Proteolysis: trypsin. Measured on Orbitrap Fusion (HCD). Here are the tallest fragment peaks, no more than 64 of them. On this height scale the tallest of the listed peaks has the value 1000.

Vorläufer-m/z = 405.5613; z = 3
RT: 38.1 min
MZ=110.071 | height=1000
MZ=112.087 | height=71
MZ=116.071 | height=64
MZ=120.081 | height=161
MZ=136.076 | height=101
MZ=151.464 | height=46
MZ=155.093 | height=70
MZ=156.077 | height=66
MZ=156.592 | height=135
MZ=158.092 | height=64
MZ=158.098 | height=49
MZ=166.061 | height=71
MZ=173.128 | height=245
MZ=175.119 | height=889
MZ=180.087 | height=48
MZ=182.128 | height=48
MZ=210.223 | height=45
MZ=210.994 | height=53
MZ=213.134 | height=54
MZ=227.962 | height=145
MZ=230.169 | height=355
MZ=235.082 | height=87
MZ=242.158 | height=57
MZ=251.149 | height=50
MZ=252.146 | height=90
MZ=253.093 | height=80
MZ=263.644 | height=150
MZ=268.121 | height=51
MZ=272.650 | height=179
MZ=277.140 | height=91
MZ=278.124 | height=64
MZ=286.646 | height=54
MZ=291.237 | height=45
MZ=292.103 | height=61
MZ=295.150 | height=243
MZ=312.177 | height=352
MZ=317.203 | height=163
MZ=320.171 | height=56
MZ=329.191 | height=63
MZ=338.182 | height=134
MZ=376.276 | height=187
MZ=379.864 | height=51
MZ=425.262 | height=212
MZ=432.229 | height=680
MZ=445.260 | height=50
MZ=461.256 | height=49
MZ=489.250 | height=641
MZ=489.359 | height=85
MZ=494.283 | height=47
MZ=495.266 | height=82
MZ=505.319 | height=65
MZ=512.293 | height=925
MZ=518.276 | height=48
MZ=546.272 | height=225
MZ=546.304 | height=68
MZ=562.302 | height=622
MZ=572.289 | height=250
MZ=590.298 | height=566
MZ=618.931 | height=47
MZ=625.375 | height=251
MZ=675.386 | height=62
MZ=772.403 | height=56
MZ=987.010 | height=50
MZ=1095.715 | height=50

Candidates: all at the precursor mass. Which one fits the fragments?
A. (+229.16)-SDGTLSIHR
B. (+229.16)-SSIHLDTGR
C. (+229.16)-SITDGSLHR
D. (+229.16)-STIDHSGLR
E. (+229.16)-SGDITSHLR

Selected: A, (+229.16)-SDGTLSIHR. Looking at matched b and y ions, we get 11 for A, 2 for B, 7 for C, 2 for D and 6 for E.

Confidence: confident, 99%
Explained peaks: imm(H) (110.071), y4 (512.293), y1 (175.119), b2 (432.229), b3 (489.250), a4 (562.302), b4 (590.298), whole tag (230.169), y2 (312.177), y5 (625.375), b4-H2O (572.289), y2-NH3 (295.150), y3 (425.262), b1 (317.203), y2^2+ (156.592), int. SIH (338.182), y4-NH3 (495.266), imm(R-NH3) (112.087), y1-NH3 (158.092), int. SIH-H2O (320.171), b6-H2O (772.403), y3^2+ (213.134), int. IH (251.149), a3 (461.256), y4-H2O (494.283)